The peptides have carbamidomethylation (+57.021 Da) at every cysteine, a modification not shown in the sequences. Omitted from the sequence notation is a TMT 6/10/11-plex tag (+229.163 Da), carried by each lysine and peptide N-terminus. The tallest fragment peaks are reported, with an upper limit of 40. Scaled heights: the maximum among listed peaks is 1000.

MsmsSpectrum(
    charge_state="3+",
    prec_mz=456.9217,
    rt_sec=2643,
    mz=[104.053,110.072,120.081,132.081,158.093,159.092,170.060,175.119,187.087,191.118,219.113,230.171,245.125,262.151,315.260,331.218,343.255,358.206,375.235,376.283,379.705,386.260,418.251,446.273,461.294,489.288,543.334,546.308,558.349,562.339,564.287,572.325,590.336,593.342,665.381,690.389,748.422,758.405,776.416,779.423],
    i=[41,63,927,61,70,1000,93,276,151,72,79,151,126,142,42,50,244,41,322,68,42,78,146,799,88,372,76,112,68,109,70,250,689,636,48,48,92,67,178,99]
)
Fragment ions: 175.119 (y(1)) | 262.151 (y(2)) | 375.235 (y(3)) | 446.273 (y(4)) | 593.342 (y(5)) | 779.423 (y(6)) | 331.218 (b(1)) | 418.251 (b(2)) | 489.288 (b(3)) | 590.336 (b(4)) | 776.416 (b(5)) | 158.093 (y(1)-NH3) | 245.125 (y(2)-NH3) | 358.206 (y(3)-NH3) | 572.325 (b(4)-H2O) | 758.405 (b(5)-H2O) | 461.294 (a(3)) | 562.339 (a(4)) | 748.422 (a(5)) | 191.118 (int(FA-CO)) | 219.113 (int(FA)) | 120.081 (imm F) | 159.092 (imm W) | 230.171 (whole tag)
Call: TSATWFALSR, probability 0.99
Elemental formula: C60[13C]4H98N15[15N]O17
Precursor mass error: +2.4 ppm
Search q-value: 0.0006
Order taken from the database: none

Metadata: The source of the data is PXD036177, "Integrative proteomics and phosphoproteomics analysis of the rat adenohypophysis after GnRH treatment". Species sampled: Rattus norvegicus. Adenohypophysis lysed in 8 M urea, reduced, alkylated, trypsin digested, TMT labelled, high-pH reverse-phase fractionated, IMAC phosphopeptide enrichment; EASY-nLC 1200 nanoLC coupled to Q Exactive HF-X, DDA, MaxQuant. The protein sample was treated with trypsin for digestion. The fragmentation method was HCD.